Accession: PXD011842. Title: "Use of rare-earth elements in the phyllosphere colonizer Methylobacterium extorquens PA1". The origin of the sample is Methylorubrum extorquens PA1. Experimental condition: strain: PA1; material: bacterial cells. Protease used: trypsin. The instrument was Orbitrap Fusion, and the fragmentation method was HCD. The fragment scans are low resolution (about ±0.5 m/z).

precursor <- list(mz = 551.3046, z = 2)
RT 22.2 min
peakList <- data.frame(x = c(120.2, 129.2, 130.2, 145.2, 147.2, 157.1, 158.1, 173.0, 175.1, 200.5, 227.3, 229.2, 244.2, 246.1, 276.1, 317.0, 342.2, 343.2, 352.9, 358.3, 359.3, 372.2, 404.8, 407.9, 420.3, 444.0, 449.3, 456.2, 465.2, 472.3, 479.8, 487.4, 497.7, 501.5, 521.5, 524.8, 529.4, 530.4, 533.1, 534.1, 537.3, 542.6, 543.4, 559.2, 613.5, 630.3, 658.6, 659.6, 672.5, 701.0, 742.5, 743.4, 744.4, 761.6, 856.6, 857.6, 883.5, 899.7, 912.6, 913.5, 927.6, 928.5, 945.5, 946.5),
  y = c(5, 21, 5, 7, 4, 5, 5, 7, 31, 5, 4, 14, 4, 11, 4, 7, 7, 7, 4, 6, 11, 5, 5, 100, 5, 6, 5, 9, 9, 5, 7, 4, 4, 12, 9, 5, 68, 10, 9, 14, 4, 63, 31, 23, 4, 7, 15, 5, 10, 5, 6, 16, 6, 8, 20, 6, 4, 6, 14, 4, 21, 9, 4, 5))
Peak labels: a2 at 145.2, y1-H2O at 157.1, y1-NH3 at 158.1, b2 at 173.0, y1 at 175.1, y2-NH3 at 229.2, y2 at 246.1, y3-NH3 at 342.2, y3 at 359.3, y7++ at 407.9, y8++ at 465.2, y4 at 472.3, precursor-H2O++ at 542.6, y5 at 543.4, b5 at 559.2, b6 at 630.3, y6 at 658.6, y6 M+1 at 659.6, b7 at 743.4, b7 M+1 at 744.4, b8 at 856.6, b8 M+1 at 857.6, y8-NH3 at 912.6, y8-NH3 M+1 at 913.5, b9 at 927.6, b9 M+1 at 928.5
Sequence: TADRDALLAR
Estimated confidence: 0.99
Mods: none; Formula: C45H80N16O16; Theoretical neutral mass: 1100.5938 Da; Intensity explained: 59%; Residues the ladder does not order: T1-A2